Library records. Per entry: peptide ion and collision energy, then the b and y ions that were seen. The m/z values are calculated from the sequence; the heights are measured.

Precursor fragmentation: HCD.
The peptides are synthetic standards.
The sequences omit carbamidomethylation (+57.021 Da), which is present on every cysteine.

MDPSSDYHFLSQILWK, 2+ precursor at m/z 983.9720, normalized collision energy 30
MZ=1634.752 | rel_int=5 | id=b14
MZ=1521.668 | rel_int=6 | id=b13
MZ=1408.584 | rel_int=6 | id=b12
MZ=1334.726 | rel_int=5 | id=y10
MZ=1193.493 | rel_int=13 | id=b10
MZ=1171.662 | rel_int=25 | id=y9
MZ=1080.409 | rel_int=15 | id=b9
MZ=1034.603 | rel_int=35 | id=y8
MZ=933.341 | rel_int=6 | id=b8
MZ=918.452 | rel_int=5 | id=y15(2+)
MZ=887.535 | rel_int=19 | id=y7
MZ=860.938 | rel_int=100 | id=y14(2+)
MZ=812.412 | rel_int=7 | id=y13(2+)
MZ=796.282 | rel_int=14 | id=b7
MZ=774.451 | rel_int=23 | id=y6
MZ=768.896 | rel_int=6 | id=y12(2+)
MZ=667.866 | rel_int=5 | id=y10(2+)
MZ=559.360 | rel_int=6 | id=y4
MZ=446.276 | rel_int=44 | id=y3
MZ=333.192 | rel_int=82 | id=y2
MZ=247.075 | rel_int=20 | id=b2
MZ=147.113 | rel_int=28 | id=y1

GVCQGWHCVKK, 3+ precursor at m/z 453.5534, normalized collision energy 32
MZ=1042.525 | rel_int=1 | id=y8
MZ=914.466 | rel_int=39 | id=y7
MZ=857.445 | rel_int=9 | id=y6
MZ=671.366 | rel_int=30 | id=y5
MZ=601.781 | rel_int=100 | id=y9(2+)
MZ=534.307 | rel_int=34 | id=y4
MZ=521.766 | rel_int=6 | id=y8(2+)
MZ=457.737 | rel_int=25 | id=y7(2+)
MZ=429.226 | rel_int=4 | id=y6(2+)
MZ=374.276 | rel_int=8 | id=y3
MZ=336.187 | rel_int=12 | id=y5(2+)
MZ=317.128 | rel_int=7 | id=b3
MZ=275.208 | rel_int=27 | id=y2
MZ=157.097 | rel_int=39 | id=b2
MZ=147.113 | rel_int=43 | id=y1

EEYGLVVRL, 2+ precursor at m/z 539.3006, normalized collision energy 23
MZ=946.499 | rel_int=7 | id=b8
MZ=819.509 | rel_int=68 | id=y7
MZ=656.445 | rel_int=61 | id=y6
MZ=599.424 | rel_int=20 | id=y5
MZ=486.340 | rel_int=100 | id=y4
MZ=410.258 | rel_int=26 | id=y7(2+)
MZ=387.271 | rel_int=45 | id=y3
MZ=288.203 | rel_int=15 | id=y2
MZ=259.092 | rel_int=32 | id=b2
MZ=132.102 | rel_int=14 | id=y1